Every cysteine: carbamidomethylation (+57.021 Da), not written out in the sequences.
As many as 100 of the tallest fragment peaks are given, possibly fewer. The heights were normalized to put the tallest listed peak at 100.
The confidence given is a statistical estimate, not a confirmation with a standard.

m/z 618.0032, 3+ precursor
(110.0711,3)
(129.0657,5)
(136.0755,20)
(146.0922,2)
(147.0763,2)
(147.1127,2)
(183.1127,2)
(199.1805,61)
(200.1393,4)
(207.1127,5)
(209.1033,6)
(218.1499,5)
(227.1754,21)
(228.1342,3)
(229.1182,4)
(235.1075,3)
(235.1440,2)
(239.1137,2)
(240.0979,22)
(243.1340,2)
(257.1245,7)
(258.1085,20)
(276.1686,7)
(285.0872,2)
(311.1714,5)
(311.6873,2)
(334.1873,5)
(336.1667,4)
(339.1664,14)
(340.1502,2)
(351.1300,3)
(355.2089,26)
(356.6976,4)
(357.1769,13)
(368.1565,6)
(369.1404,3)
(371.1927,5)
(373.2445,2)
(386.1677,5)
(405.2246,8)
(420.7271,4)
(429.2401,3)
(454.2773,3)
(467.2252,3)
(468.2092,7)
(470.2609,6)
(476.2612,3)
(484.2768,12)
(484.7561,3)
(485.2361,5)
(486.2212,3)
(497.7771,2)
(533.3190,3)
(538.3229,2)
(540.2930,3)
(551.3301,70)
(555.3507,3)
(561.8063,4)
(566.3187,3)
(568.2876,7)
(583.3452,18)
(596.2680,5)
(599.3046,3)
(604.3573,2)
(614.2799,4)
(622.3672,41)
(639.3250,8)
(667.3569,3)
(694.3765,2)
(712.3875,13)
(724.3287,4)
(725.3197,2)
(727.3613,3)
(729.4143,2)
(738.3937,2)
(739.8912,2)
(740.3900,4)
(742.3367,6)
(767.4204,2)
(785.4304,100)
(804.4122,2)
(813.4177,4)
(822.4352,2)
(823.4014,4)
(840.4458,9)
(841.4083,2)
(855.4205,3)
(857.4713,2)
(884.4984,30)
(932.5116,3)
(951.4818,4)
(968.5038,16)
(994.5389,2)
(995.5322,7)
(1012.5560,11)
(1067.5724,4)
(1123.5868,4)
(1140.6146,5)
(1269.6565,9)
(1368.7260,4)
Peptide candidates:
- LIEQVEQQVYAPVHAK | almost certain, 99%
Mods: none | Molecular formula: C84H134N22O25 | Theoretical neutral mass: 1850.9890 Da | Intensity explained: 82% | Cleavages seen: 13 of 15 | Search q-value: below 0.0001 | Measured neutral mass: 1850.988 Da | Stretches of unproven order: E3-Q4
Assignments:
m/z 147.1127: y1
m/z 218.1499: y2
m/z 355.2089: y3
m/z 454.2773: y4
m/z 551.3301: y5
m/z 276.1686: y5++
m/z 622.3672: y6
m/z 311.6873: y6++
m/z 785.4304: y7
m/z 884.4984: y8
m/z 1012.5560: y9
m/z 1140.6146: y10
m/z 1269.6565: y11
m/z 1368.7260: y12
m/z 813.4177: y14++
m/z 227.1754: b2
m/z 484.2768: b4
m/z 583.3452: b5
m/z 712.3875: b6
m/z 840.4458: b7
m/z 968.5038: b8
m/z 1067.5724: b9
m/z 200.1393: y2-H2O
m/z 995.5322: y9-NH3
m/z 1123.5868: y10-NH3
m/z 739.8912: y13-H2O++
m/z 740.3900: y13-NH3++
m/z 804.4122: y14-H2O++
m/z 566.3187: b5-NH3
m/z 694.3765: b6-H2O
m/z 822.4352: b7-H2O
m/z 951.4818: b8-NH3
m/z 199.1805: a2
m/z 555.3507: a5
m/z 207.1127: internal-YA-CO
m/z 209.1033: internal-HA
m/z 228.1342: internal-QV
m/z 229.1182: internal-VE
m/z 235.1075: internal-YA
m/z 240.0979: internal-EQ-H2O
m/z 243.1340: internal-IE
m/z 257.1245: internal-QQ
m/z 258.1085: internal-EQ
m/z 334.1873: internal-PVH
m/z 339.1664: internal-EQV-H2O
m/z 357.1769: internal-EQV
m/z 368.1565: internal-EQQ-H2O
m/z 371.1927: internal-IEQ
m/z 386.1677: internal-EQQ
m/z 405.2246: internal-APVH
m/z 470.2609: internal-IEQV
m/z 485.2361: internal-QVEQ
m/z 486.2212: internal-EQVE
m/z 110.0711: imm(H)
m/z 136.0755: imm(Y)

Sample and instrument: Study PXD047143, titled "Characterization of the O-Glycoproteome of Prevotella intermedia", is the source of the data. The material is from Prevotella intermedia ATCC 25611 = DSM 20706. Recorded for this sample: strain: ATCC 25611. Proteolytic enzyme: trypsin. Spectra were acquired on Orbitrap Fusion Lumos.